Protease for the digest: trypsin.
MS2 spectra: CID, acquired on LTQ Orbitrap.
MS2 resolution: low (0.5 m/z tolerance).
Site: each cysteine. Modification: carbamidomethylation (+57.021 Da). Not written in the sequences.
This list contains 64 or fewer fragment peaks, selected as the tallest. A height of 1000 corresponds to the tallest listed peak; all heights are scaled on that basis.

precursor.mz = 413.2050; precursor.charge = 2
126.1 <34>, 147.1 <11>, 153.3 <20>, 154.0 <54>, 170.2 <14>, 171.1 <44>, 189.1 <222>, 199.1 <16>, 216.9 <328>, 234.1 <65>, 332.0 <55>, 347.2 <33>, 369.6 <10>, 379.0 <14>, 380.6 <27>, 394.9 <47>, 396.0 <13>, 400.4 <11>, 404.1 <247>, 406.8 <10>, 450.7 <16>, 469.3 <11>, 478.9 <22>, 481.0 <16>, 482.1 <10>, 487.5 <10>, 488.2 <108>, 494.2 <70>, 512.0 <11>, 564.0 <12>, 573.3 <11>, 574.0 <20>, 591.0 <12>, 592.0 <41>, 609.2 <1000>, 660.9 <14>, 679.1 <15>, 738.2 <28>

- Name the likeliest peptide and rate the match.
  SEDFLSK (prob. 99%)

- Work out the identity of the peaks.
  189.1 -> a(2); 216.9 -> b(2); 234.1 -> y(2); 332.0 -> b(3); 347.2 -> y(3); 404.1 -> p-H2O++; 478.9 -> b(4); 494.2 -> y(4); 592.0 -> b(5); 609.2 -> y(5); 738.2 -> y(6)

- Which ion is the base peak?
  m/z 609.2 is due to y(5), that is, the last 5 residues (DFLSK), charge 1+.

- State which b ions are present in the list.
  b2, b3, b4 and b5.